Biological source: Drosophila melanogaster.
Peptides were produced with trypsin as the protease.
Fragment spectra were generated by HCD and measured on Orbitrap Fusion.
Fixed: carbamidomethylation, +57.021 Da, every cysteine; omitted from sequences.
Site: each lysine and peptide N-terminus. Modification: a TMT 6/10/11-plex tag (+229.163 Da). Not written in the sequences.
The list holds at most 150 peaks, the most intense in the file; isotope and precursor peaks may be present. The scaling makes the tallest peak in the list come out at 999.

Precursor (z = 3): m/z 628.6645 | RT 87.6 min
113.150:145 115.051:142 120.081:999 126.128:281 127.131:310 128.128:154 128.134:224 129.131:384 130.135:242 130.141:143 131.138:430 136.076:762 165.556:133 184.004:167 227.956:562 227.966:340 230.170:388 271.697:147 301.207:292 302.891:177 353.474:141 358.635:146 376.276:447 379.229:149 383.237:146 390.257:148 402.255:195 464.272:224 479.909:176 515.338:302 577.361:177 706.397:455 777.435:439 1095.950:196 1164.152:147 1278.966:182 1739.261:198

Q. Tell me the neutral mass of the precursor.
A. Neutral mass = 3 × (m/z − 1.00728) = 1882.972 Da.

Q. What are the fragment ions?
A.
376.28  y1
301.21  b1
464.27  b2
577.36  b3
706.40  b4
777.44  b5
120.08  Imm-F
136.08  Imm-Y
230.17  whole tag
126.13  reporter ion
127.13  reporter ion
128.13  reporter ion
128.13  reporter ion
129.13  reporter ion
130.14  reporter ion
130.14  reporter ion
131.14  reporter ion

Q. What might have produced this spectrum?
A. AYLEAFYNFCK
Conf.: 0.99
Also possible: none

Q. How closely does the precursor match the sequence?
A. The calculated m/z comes out at 628.6637, for an error of +1.2 ppm.

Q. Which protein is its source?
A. V-type proton ATPase subunit d 1 (VhaAC39-1, Q9W4P5), residues 187 to 197 (not unique: other genes encoding it, 1).